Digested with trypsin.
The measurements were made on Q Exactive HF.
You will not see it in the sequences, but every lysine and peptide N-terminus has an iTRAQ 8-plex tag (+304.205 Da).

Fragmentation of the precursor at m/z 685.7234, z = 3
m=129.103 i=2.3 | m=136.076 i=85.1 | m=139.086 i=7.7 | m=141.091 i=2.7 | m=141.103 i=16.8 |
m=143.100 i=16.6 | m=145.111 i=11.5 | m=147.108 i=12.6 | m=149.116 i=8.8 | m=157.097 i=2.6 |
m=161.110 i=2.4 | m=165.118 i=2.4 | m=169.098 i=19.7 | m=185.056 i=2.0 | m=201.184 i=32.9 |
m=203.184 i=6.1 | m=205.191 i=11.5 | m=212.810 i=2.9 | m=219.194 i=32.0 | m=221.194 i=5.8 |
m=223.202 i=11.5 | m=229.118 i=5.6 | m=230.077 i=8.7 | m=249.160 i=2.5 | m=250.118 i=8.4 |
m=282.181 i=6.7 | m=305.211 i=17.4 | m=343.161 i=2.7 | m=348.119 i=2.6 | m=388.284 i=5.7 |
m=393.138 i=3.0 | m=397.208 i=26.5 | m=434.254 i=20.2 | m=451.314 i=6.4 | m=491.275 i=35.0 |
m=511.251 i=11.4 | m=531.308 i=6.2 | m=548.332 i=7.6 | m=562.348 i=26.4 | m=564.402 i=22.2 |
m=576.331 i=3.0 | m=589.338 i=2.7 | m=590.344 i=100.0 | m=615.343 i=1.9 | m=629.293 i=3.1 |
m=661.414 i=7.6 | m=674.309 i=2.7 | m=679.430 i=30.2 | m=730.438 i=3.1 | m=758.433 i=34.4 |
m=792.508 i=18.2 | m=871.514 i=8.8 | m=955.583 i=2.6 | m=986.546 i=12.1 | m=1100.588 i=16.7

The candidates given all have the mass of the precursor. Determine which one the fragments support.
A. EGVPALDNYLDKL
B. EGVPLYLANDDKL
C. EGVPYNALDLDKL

EGVPALDNYLDKL, candidate A. A count of matched b and y ions gives 11 for A, 5 for B and 6 for C.

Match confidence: confident, 99%
Annotated peaks: {"internal-GV-CO": 129.10, "Imm-Y": 136.08, "internal-PA-CO": 141.10, "internal-GV": 157.10, "internal-PA": 169.10, "internal-LD": 229.12, "internal-DN": 230.08, "internal-PAL": 282.18, "whole tag": 305.21, "internal-LDN": 343.16, "internal-DNY": 393.14, "internal-PALD": 397.21, "b1": 434.25, "b2": 491.28, "internal-PALDN": 511.25, "internal-DK": 548.33, "a3": 562.35, "y2": 564.40, "b3": 590.34, "y3-H2O": 661.41, "internal-PALDNY": 674.31, "y3": 679.43, "a5": 730.44, "b5": 758.43, "y4": 792.51, "b6": 871.51, "y5": 955.58, "b7": 986.55, "b8": 1100.59}